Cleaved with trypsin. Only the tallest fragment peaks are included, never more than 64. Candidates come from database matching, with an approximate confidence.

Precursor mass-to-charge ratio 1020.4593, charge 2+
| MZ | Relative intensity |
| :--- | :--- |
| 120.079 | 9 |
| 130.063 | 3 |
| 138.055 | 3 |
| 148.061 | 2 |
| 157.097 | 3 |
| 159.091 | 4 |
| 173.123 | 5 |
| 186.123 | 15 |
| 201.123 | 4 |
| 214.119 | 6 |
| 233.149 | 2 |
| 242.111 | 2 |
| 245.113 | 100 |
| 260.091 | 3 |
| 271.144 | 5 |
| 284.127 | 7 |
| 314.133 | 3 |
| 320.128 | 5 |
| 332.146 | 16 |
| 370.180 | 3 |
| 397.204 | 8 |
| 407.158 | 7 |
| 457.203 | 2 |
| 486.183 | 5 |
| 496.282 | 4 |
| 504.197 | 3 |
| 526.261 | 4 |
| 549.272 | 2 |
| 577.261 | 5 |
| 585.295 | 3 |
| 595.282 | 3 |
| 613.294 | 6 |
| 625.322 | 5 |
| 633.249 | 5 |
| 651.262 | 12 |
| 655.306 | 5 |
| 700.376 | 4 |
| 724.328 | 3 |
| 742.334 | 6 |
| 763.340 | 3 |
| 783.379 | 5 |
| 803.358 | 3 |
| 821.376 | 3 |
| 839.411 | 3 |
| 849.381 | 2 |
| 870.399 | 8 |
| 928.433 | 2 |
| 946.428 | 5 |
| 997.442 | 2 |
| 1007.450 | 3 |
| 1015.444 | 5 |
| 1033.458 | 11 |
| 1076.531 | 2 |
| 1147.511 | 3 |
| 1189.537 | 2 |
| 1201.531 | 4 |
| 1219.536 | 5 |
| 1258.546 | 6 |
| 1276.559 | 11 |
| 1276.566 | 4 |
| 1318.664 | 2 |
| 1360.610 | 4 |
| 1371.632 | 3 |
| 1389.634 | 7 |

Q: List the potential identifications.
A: SPGSQGVEQYWGIFGDSPE - 90%

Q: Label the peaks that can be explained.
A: 120.079 is imm. F, 148.061 is y1, 157.097 is a2, 159.091 is imm. W, 214.119 is a3, 242.111 is b3, 245.113 is y2, 314.133 is y3-H2O, 332.146 is y3, 407.158 is internal FGDS, 457.203 is b5, 486.183 is y5-H2O, 504.197 is y5, 526.261 is internal PGSQGV, 585.295 is a7, 595.282 is b7-H2O, 613.294 is b7, 633.249 is y6-H2O, 651.262 is y6, 724.328 is b8-H2O, 742.334 is b8, 803.358 is y8-H2O, 821.376 is y8, 870.399 is b9, 1007.450 is y9, 1015.444 is b10-H2O, 1033.458 is b10, 1201.531 is b11-H2O, 1219.536 is b11, 1258.546 is b12-H2O, 1276.559 is b12, 1371.632 is b13-H2O, 1389.634 is b13

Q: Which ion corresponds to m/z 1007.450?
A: Ion y9 is the peak at m/z 1007.450: the last 9 residues (WGIFGDSPE), charge 1+.